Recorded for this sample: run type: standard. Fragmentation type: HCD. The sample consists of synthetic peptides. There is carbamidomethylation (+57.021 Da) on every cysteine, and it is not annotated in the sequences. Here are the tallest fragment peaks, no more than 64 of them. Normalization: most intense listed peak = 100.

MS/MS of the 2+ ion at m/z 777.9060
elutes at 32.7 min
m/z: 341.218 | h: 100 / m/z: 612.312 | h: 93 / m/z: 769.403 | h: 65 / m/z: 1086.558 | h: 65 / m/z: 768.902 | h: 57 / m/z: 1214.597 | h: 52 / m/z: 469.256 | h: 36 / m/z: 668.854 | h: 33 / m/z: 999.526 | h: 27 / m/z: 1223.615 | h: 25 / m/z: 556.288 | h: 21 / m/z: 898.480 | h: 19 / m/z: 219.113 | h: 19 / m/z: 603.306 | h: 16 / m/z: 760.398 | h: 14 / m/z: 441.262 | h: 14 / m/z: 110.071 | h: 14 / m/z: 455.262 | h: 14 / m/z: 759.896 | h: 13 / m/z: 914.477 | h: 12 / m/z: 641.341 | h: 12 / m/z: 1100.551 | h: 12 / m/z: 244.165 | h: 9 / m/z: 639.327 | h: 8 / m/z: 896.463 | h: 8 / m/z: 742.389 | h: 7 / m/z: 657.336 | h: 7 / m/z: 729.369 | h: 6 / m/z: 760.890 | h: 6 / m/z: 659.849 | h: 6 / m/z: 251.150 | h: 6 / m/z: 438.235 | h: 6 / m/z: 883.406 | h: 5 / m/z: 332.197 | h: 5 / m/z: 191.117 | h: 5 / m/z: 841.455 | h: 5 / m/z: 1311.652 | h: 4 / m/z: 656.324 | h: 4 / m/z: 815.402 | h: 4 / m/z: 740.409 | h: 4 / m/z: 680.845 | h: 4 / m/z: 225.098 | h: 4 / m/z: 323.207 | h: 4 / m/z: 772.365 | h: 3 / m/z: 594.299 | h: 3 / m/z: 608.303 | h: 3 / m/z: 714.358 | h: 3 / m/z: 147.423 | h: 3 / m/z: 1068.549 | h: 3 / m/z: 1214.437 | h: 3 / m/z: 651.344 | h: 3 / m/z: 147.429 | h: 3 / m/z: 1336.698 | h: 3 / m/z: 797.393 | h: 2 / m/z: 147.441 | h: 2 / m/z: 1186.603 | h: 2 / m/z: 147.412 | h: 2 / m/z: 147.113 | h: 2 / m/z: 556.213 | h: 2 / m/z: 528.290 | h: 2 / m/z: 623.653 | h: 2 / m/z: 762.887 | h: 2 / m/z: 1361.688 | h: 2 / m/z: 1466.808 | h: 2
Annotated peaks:
- y1+ +K, 147.113
- y2+ +P, 244.165
- y3+ +P, 341.218
- y4+ +N, 455.262
- y5+ +W, 641.341
- y6+ +V, 740.409
- y7+ +T, 841.455
- y8+ +G, 898.480
- y9+ +T, 999.526
- y10+ +S, 1086.558
- y11+ +H, 1223.615
- y11++, 612.312
- y12+ +I, 1336.698
- y12++, 668.854
- y13++ +F, 742.389
- b2+ +AF, 219.113
- b3+ +I, 332.197
- b4+ +H, 469.256
- b5+ +S, 556.288
- b6+ +T, 657.336
- b7+ +G, 714.358
- b8+ +T, 815.402
- b9+ +V, 914.477
- b10+ +W, 1100.551
- b11+ +N, 1214.597
- b12+ +P, 1311.652
- b12++, 656.324
- y3-H2O+, 323.207
- y4-NH3+, 438.235
- y10-H2O+, 1068.549
- y11-H2O++, 603.306
- y12-H2O++, 659.849
- b6-H2O+, 639.327
- b8-H2O+, 797.393
- b9-H2O+, 896.463
- a2+, 191.117
- a4+, 441.262
- a5+, 528.290
- a11+, 1186.603
- prec-H2O++, 768.902
- int(HS), 225.098
- int(IH), 251.150
- imm. H, 110.071
- prec-H2O++ isotope, 769.403
Rank 1: AFIHSTGTVWNPPK - very high, 99%
PTMs: none | Explained intensity: 91% | Backbone bonds with an ion: 13 of 13